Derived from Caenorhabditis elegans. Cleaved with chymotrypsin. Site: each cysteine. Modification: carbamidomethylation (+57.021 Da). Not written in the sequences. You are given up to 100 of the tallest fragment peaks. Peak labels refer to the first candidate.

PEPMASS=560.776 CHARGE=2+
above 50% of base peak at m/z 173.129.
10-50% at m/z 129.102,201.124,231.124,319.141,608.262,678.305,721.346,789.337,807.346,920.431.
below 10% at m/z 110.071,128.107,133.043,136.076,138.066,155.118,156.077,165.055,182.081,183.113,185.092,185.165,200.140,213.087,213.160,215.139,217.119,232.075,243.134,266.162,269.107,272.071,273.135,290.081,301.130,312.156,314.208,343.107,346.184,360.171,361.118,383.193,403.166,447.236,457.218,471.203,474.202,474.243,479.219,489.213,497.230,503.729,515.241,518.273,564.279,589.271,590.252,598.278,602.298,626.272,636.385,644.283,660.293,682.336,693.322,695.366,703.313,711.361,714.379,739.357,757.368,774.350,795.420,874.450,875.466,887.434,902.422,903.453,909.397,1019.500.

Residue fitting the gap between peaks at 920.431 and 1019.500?
Measured gap 99.069 versus residue mass 99.068: a match to valine (V).

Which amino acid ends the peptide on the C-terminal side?
The residue is tyrosine (Y).

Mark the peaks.
| m/z | ion |
|---|---|
| 182.081 | y1 |
| 319.141 | y2 |
| 447.236 | y3 |
| 518.273 | y4 |
| 678.305 | y5 |
| 807.346 | y6 |
| 920.431 | y7 |
| 1019.500 | y8 |
| 201.124 | b2 |
| 314.208 | b3 |
| 301.130 | y2-H2O |
| 789.337 | y6-H2O |
| 902.422 | y7-H2O |
| 183.113 | b2-H2O |
| 173.129 | a2 |
| 185.165 | internal-VI-CO |
| 200.140 | internal-AK |
| 213.160 | internal-VI |
| 215.139 | internal-IE-CO |
| 232.075 | internal-CA |
| 243.134 | internal-IE |
| 266.162 | internal-KH |
| 272.071 | internal-EC-H2O |
| 290.081 | internal-EC |
| 343.107 | internal-ECA-H2O |
| 360.171 | internal-CAK |
| 361.118 | internal-ECA |
| 403.166 | internal-IEC |
| 474.202 | internal-IECA |
| 489.213 | internal-ECAK |
| 497.230 | internal-CAKH |
| 110.071 | Imm-H |
| 133.043 | Imm-C(cam) |
| 136.076 | Imm-Y |

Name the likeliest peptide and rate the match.
TVIECAKHY
Reliability: high